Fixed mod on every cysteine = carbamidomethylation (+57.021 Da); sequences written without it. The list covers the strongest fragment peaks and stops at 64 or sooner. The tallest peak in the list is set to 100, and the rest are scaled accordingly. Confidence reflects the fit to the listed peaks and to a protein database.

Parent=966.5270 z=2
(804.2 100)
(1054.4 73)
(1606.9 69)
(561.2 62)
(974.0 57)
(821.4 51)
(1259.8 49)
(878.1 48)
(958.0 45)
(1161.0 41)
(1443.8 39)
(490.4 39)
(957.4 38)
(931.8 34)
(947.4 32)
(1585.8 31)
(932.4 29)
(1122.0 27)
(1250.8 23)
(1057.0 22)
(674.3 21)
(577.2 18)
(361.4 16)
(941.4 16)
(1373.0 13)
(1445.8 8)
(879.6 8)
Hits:
1. LVIPEMEEIGFIAESVR [99%]
Modified residues: none
Molecular formula: C87H142N20O27S
Calculated monoisotopic mass: 1931.0074 Da
Error: +16.6 ppm
Cleavages seen: 9 of 16
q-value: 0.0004
From protein: Glyceraldehyde 3-phosphate dehydrogenase, NAD(P) binding domain-containing protein (dsmv_0565, S7TGY4)
Order taken from the database: L1-I3, P4-E8, S15-V16
Fragment ions: 361.4 y3, 490.4 y4, 561.2 y5, 674.3 y6, 804.2 y14^2, 821.4 y7, 878.1 y8, 879.6 b16^2, 941.4 b8, 957.4 p-H2O^2, 1054.4 b9, 1606.9 y14

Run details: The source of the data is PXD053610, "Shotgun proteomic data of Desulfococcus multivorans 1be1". In terms of species, the sample is from Desulfococcus multivorans DSM 2059. The enzyme used for digestion was trypsin. Instrument | Bruker Daltonics amaZon series. Fragment m/z values are accurate only to about 0.5.